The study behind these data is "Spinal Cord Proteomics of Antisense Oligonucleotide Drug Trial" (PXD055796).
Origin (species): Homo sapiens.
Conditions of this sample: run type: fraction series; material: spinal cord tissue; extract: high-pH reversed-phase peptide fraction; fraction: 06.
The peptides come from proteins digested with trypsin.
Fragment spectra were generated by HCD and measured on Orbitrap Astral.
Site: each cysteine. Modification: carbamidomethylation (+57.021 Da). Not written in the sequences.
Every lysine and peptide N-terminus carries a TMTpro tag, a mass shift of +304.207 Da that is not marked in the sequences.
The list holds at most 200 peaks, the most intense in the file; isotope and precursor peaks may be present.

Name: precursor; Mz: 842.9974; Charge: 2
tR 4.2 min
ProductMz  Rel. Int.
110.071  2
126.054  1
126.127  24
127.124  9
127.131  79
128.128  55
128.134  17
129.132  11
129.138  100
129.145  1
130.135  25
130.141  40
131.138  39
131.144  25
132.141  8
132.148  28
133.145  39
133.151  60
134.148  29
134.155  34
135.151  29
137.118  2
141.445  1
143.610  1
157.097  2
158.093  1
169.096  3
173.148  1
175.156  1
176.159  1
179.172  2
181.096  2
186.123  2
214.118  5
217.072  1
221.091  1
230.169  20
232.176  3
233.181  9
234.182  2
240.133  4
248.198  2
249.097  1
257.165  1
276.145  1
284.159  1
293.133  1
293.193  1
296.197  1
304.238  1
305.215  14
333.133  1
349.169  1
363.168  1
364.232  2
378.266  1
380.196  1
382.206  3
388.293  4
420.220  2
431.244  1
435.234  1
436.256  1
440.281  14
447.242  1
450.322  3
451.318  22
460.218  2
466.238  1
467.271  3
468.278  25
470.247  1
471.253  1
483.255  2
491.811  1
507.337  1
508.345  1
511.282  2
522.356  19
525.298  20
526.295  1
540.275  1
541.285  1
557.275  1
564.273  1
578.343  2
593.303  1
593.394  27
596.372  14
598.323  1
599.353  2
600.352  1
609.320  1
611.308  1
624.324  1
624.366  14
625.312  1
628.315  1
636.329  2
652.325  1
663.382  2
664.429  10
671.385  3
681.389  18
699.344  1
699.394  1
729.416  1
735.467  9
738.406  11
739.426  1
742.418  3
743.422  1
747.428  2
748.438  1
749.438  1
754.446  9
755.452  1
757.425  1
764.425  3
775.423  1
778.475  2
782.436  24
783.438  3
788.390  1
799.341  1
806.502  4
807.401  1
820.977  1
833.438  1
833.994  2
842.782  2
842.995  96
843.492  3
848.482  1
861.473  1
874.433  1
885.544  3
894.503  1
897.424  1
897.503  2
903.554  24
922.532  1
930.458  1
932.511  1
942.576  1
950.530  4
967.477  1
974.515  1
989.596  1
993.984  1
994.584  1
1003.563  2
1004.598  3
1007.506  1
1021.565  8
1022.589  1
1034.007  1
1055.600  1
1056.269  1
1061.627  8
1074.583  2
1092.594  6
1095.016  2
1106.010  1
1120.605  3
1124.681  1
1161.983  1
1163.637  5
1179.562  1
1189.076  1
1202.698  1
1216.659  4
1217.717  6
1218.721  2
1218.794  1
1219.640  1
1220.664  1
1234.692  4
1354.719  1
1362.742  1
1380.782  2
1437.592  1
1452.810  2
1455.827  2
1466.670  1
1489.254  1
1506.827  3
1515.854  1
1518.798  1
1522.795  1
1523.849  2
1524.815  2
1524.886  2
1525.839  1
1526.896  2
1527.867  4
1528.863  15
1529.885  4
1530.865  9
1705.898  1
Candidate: YGVGTPAAAAAK - 99%
Mods: only the fixed ones; Mass error: -0.2 ppm; Intensity explained: 81%; Backbone bonds with an ion: 11 of 11; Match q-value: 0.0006; Measured neutral mass: 1683.980 Da
Interpreted peaks: 451.318 [y1]; 522.356 [y2]; 593.394 [y3]; 664.429 [y4]; 735.467 [y5]; 806.502 [y6]; 903.554 [y7]; 1004.598 [y8]; 1061.627 [y9]; 1217.717 [y11]; 468.278 [b1]; 525.298 [b2]; 624.366 [b3]; 681.389 [b4]; 782.436 [b5]; 950.530 [b7]; 1021.565 [b8]; 1092.594 [b9]; 1163.637 [b10]; 663.382 [b4-H2O]; 764.425 [b5-H2O]; 861.473 [b6-H2O]; 932.511 [b7-H2O]; 1074.583 [b9-H2O]; 1216.659 [b11-H2O]; 440.281 [a1]; 596.372 [a3]; 754.446 [a5]; 922.532 [a7]; 833.994 [precursor-H2O^2+]; 842.995 [precursor^2+]; 157.097 [internal GV]; 169.096 [internal PA]; 214.118 [internal GVG]; 240.133 [internal PAA]; 382.206 [internal PAAAA]; 305.215 [tag ion]; 126.127 [reporter ion]; 127.124 [reporter ion]; 127.131 [reporter ion]; 128.128 [reporter ion]; 128.134 [reporter ion]; 129.132 [reporter ion]; 129.138 [reporter ion]; 129.145 [reporter ion]; 130.135 [reporter ion]; 130.141 [reporter ion]; 131.138 [reporter ion]; 131.144 [reporter ion]; 132.141 [reporter ion]; 132.148 [reporter ion]; 133.145 [reporter ion]; 133.151 [reporter ion]; 134.148 [reporter ion]; 134.155 [reporter ion]; 135.151 [reporter ion]; 755.452 [a5 M+1]; 783.438 [b5 M+1]; 843.492 [precursor^2+ M+1]; 1218.721 [y11 M+1]